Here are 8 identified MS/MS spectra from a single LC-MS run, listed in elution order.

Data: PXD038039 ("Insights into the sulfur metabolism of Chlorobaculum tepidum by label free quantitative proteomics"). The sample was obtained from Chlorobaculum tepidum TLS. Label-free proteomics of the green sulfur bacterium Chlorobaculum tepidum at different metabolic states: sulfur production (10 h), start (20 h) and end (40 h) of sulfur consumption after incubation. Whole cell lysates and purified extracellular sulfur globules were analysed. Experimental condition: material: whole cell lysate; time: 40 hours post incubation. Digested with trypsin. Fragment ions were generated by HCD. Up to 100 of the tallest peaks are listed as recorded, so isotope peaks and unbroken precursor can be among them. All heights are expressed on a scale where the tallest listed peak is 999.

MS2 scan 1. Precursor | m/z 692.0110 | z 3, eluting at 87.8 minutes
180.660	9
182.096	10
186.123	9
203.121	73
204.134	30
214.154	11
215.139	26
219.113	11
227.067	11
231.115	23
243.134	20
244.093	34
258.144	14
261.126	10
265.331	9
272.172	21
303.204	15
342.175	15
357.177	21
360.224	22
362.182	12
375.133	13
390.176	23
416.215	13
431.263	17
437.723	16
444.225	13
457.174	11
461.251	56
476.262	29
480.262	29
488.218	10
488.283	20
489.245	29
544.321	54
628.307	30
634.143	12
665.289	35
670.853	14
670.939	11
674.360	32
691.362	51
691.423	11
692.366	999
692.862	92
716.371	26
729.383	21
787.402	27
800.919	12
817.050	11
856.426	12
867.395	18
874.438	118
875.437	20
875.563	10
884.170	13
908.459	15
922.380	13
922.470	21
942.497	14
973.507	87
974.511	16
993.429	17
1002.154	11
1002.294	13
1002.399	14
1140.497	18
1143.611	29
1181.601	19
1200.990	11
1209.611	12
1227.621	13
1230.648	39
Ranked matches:
1. VMDQLEQSGIVSAGDGSKPR - confident, 99%
Calculated mass: 2073.0161 Da
Error: -2.4 ppm
From protein: DNA translocase FtsK (ftsK, Q8KBK0)
Measured neutral mass: 2073.011 Da
Assigned peaks:
203.12,a2
231.12,b2
244.09,int. AGD
258.14,int. SGI
272.17,y2
357.18,int. DQL
375.13,int. MDQ
437.72,y9++
457.17,b4-NH3
488.22,int. MDQL
544.32,y5
670.85,y14-H2O++
716.37,y7
787.40,y8
800.92,y16++
856.43,y9-H2O
874.44,y9
875.44,y9 isotope
922.47,y18++
973.51,y10
974.51,y10 isotope
1143.61,y12
1230.65,y13

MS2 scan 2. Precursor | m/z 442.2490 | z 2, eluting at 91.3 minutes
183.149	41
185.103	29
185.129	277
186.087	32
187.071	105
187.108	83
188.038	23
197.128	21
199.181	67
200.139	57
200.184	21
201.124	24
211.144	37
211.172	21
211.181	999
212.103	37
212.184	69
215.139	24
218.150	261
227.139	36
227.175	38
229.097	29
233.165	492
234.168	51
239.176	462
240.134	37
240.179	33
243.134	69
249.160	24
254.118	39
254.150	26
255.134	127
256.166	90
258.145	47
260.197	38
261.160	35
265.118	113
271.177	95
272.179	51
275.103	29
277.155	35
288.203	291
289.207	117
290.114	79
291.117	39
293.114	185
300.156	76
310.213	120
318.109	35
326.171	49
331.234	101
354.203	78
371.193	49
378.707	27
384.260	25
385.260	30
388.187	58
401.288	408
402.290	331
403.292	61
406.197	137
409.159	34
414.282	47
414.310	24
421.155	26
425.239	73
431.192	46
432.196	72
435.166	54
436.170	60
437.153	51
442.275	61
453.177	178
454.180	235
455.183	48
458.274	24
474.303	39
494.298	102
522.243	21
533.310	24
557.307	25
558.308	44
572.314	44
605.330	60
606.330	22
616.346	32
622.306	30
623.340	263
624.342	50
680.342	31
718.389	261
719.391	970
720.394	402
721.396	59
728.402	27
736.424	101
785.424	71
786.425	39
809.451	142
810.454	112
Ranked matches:
1. FIEYLAK - confident, 99%
Calculated mass: 882.4851 Da
Error: -1.9 ppm
From protein: Uncharacterized protein (CT1314, Q8KCU6)
Measured neutral mass: 882.483 Da
Assigned peaks:
200.14,y2-H2O
201.12,y2-NH3
218.15,y2
233.17,a2
234.17,a2 isotope
261.16,b2
331.23,y3
388.19,int. IEY-H2O
406.20,int. IEY
494.30,y4
605.33,y5-H2O
606.33,y5-H2O isotope
623.34,y5
624.34,y5 isotope
719.39,y6-NH3
720.39,y6-NH3 isotope
721.40,y6-NH3 2nd isotope
736.42,y6

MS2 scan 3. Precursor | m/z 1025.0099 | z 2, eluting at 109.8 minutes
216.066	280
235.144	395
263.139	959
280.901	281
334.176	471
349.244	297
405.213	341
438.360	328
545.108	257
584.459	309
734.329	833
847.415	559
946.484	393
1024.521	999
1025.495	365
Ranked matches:
1. VYAANSPSEAIVIAEENSGK - probable, 90%
Calculated mass: 2048.0062 Da
Error: -0.5 ppm
From protein: histidine kinase (CT1396, Q8KCL9)
Measured neutral mass: 2048.005 Da
Assigned peaks:
235.14,a2
263.14,b2
334.18,b3
405.21,b4
734.33,y7
847.42,y8
946.48,y9

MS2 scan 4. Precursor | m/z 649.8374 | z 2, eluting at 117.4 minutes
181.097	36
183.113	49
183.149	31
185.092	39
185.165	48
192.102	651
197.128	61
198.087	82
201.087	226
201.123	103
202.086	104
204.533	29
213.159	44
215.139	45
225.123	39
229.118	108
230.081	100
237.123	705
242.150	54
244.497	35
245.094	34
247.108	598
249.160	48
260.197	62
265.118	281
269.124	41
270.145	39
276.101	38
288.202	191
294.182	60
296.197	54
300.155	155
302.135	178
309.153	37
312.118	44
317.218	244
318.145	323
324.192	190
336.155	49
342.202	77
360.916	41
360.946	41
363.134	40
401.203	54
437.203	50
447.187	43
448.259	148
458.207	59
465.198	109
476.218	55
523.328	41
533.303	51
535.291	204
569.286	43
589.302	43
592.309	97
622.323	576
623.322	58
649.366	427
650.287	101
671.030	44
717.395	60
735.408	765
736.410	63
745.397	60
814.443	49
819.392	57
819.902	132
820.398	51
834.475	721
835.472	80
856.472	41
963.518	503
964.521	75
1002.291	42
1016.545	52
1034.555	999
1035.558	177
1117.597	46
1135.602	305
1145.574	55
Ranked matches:
1. YTAEVLSSMGLK - confident, 99%
Calculated mass: 1297.6588 Da
Error: +1.1 ppm
From protein: Phosphoglucomutase/phosphomannomutase family protein (CT0279, Q8KFP3)
Measured neutral mass: 1297.660 Da
Assigned peaks:
183.11,int. LS-H2O
185.17,int. VL-CO
201.09,int. AE
201.12,int. LS
213.16,int. VL
229.12,int. EV
237.12,a2
247.11,b2-H2O
260.20,y2
265.12,b2
276.10,int. SMG
300.16,int. AEV
302.14,int. TAE
317.22,y3
318.15,b3-H2O
324.19,int. EVL-H2O
336.16,b3
342.20,int. EVL
363.13,int. SSMG
401.20,int. TAEV
437.20,a4
447.19,b4-H2O
448.26,y4
465.20,b4
535.29,y5
622.32,y6
623.32,y6 isotope
717.40,y7-H2O
735.41,y7
736.41,y7 isotope
834.48,y8
835.47,y8 isotope
963.52,y9
964.52,y9 isotope
1016.55,y10-H2O
1034.56,y10
1035.56,y10 isotope
1117.60,y11-H2O
1135.60,y11

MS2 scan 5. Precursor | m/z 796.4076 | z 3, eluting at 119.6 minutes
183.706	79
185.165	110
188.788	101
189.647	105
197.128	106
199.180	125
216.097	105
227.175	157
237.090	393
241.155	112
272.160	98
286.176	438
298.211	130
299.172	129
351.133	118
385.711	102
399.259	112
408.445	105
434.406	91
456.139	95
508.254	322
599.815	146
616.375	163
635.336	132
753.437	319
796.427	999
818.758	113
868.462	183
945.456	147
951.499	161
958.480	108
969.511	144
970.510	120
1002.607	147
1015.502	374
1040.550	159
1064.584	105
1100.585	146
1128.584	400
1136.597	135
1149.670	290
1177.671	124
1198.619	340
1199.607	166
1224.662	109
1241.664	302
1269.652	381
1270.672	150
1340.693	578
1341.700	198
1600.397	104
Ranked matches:
1. TAILVM(ox)SDSIAAGTATDHSGAILR - probable, 90%
Calculated mass: 2386.2162 Da
Error: -6.4 ppm
From protein: Molybdenum cofactor biosynthesis bifunctional protein (moaCB, P59014)
Measured neutral mass: 2386.201 Da
Assigned peaks:
199.18,int. IL-CO
216.10,int. SGA
227.18,int. IL
272.16,int. SIA
286.18,b3
298.21,int. AIL
399.26,b4
599.82,y12++
616.38,y6
635.34,y13++
753.44,y7
868.46,y8
945.46,y19++
951.50,y9-H2O
969.51,y9
970.51,y9 isotope
1040.55,y10
1198.62,y12
1269.65,y13
1340.69,y14
1341.70,y14 isotope

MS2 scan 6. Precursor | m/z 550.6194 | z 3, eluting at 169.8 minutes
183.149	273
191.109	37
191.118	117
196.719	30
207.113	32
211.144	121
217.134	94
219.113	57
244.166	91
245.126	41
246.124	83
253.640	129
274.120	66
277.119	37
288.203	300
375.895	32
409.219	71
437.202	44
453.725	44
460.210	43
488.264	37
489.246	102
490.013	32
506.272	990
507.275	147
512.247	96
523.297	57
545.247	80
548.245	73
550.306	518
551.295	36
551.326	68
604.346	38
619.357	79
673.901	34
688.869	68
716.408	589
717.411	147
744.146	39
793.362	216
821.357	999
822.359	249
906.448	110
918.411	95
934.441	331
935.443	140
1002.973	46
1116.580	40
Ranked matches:
1. SWDRFEIPLPFSR - confident, 99%
Calculated mass: 1648.8362 Da
Error: +0.1 ppm
From protein: DUF374 domain-containing protein (CT1675, Q8KBV7)
Measured neutral mass: 1648.836 Da
Assigned peaks:
183.15,int. IP-CO
211.14,int. IP
245.13,y2-NH3
246.12,a2
253.64,y4++
274.12,b2
277.12,int. FE
409.22,y3
488.26,y4-H2O
489.25,y4-NH3
506.27,y4
507.28,y4 isotope
545.25,b4
548.25,int. DRFE
619.36,y5
688.87,y11++
716.41,y6
717.41,y6 isotope
793.36,a6
821.36,b6
822.36,b6 isotope
906.45,a7
934.44,b7
935.44,b7 isotope

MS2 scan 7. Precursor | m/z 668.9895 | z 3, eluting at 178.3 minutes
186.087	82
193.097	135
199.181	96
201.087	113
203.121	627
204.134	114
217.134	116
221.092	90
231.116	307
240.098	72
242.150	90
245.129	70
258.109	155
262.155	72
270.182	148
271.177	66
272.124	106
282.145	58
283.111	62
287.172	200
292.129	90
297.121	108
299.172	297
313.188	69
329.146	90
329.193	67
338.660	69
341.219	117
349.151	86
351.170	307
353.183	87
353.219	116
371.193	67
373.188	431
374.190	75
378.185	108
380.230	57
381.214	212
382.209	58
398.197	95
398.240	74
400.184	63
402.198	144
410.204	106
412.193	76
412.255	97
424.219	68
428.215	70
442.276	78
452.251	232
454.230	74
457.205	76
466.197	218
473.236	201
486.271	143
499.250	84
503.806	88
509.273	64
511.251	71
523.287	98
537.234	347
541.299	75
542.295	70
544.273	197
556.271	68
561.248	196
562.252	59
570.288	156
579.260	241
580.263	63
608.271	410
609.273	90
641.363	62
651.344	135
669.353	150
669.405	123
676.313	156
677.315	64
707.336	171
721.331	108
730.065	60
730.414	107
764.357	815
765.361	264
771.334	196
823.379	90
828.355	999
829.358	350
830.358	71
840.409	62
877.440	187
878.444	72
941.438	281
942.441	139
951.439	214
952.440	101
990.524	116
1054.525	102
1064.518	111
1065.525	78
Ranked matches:
1. MVFSNPFQLIGYAADM(ox)GK - confident, 99%
Calculated mass: 2003.9485 Da
Error: -0.9 ppm
From protein: Chlorosome protein I (csmI, O68988)
Measured neutral mass: 2003.947 Da
Assigned peaks:
203.12,a2
204.13,y2
231.12,b2
258.11,int. AAD
287.17,y3-CH4SO
292.13,int. GYA
349.15,int. FSN
351.17,y3
373.19,int. PFQ
374.19,int. PFQ isotope
378.19,b3
402.20,y4-CH4SO
412.26,int. QLIG
466.20,y4
473.24,y5-CH4SO
486.27,int. PFQL
537.23,y5
544.27,y6-CH4SO
561.25,b5-H2O
562.25,b5-H2O isotope
579.26,b5
580.26,b5 isotope
608.27,y6
609.27,y6 isotope
676.31,b6
677.32,b6 isotope
707.34,y7-CH4SO
764.36,y8-CH4SO
765.36,y8-CH4SO isotope
771.33,y7
823.38,b7
828.36,y8
829.36,y8 isotope
830.36,y8 2nd isotope
877.44,y9-CH4SO
878.44,y9-CH4SO isotope
941.44,y9
942.44,y9 isotope
951.44,b8
952.44,b8 isotope
990.52,y10-CH4SO
1054.53,y10
1064.52,b9
1065.53,b9 isotope

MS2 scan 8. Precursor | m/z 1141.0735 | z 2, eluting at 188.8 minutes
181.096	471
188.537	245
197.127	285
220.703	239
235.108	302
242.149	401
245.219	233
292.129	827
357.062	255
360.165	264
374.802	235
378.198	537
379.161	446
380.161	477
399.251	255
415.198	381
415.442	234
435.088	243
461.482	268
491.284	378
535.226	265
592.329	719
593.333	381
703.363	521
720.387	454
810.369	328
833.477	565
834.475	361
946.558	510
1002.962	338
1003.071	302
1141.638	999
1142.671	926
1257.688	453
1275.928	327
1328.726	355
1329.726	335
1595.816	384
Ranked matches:
1. FSYQIDEAAFYIIQTLGSSK - probable, 90%
Calculated mass: 2280.1314 Da
Error: +0.5 ppm
From protein: MotA/TolQ/ExbB proton channel family protein (CT1586, Q8KC40)
Measured neutral mass: 2280.132 Da
Assigned peaks:
235.11,b2
378.20,y4
379.16,int. SYQ
380.16,b3-H2O
491.28,y5
592.33,y6
593.33,y6 isotope
703.36,y7-NH3
720.39,y7
833.48,y8
834.48,y8 isotope
946.56,y9